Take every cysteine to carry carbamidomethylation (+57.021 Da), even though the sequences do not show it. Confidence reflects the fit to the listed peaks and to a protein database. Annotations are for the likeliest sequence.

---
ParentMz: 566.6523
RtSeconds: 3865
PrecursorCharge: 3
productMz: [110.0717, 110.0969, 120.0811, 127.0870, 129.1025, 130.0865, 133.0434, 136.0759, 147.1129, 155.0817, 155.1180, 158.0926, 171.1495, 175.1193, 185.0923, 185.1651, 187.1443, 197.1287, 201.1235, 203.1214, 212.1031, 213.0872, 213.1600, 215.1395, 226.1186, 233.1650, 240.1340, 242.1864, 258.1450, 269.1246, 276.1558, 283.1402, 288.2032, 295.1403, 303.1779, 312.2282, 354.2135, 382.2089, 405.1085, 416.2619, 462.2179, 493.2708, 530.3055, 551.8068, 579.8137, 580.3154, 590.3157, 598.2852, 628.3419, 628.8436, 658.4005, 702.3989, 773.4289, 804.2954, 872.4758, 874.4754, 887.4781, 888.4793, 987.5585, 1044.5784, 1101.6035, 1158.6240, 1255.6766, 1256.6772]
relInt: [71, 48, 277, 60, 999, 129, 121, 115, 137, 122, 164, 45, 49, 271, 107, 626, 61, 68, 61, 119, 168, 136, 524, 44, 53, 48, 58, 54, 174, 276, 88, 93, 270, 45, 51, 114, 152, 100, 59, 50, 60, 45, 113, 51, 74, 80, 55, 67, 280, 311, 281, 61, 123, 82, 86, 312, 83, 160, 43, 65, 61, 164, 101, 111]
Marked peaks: 175.1193 y1, 303.1779 y2, 416.2619 y3, 530.3055 y4, 658.4005 y5, 773.4289 y6, 874.4754 y7, 987.5585 y8, 1044.5784 y9, 1101.6035 y10, 1158.6240 y11, 579.8137 y11^2+, 1255.6766 y12, 628.3419 y12^2+, 213.1600 b2, 312.2282 b3, 158.0926 y1-NH3, 185.1651 a2, 212.1031 int PGG, 269.1246 int PGGG, 382.2089 int PGGGI, 580.3154 y11^2+ M+1, 628.8436 y12^2+ M+1, 1256.6772 y12 M+1
Ranking:
1. IVVMPGGGITDKNLQR (99%)
Modified residues: none
Chemical formula: C73H128N22O22S
Monoisotopic mass: 1696.9294 Da
Precursor mass error: +3.3 ppm
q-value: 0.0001
Protein match: Copper homeostasis protein cutC homolog (Cutc, Q9D8X1)
Location: 195-210
Residues whose order the peaks leave open: I1-V2

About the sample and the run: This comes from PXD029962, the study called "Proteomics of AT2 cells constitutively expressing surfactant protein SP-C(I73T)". This sample is of Mus musculus origin. Experimental condition: strain: C57BL/6J; material: isolated lung alveolar type 2 cells; genotype: wild type (WT/CreERT). The proteins had been digested by trypsin. The fragmentation method was HCD, and the measurements were made on Q Exactive HF.